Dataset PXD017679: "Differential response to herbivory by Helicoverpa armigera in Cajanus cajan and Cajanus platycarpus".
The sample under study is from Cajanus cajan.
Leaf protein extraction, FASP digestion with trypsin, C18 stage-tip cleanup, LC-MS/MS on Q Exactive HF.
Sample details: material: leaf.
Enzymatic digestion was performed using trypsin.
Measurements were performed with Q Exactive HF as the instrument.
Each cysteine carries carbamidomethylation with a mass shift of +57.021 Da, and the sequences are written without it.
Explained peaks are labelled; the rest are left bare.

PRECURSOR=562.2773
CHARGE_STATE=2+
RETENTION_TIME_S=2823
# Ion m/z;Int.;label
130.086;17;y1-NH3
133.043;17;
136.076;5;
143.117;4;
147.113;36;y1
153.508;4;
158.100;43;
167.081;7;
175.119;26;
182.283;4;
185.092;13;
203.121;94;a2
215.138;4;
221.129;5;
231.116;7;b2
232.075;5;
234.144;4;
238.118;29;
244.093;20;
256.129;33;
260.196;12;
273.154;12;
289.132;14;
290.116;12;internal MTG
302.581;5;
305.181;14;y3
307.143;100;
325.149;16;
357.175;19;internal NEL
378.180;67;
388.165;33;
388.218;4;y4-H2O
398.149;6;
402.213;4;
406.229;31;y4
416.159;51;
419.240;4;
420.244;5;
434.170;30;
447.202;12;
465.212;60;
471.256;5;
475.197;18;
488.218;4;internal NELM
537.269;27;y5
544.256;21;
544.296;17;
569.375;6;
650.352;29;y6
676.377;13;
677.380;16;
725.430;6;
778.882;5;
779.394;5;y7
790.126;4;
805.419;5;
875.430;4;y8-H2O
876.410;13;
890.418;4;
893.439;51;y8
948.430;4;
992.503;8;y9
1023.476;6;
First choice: MVNELMTGTK (99%)
Formula: C46H82N12O16S2
Calculated monoisotopic mass: 1122.5413 Da
Share of listed intensity explained: 31%
Bonds covered: 8 of 9
Protein match: Cytokinin-O-glucosyltransferase 2 (KK1_031031, A0A151RXR4)
Organism: Cajanus cajan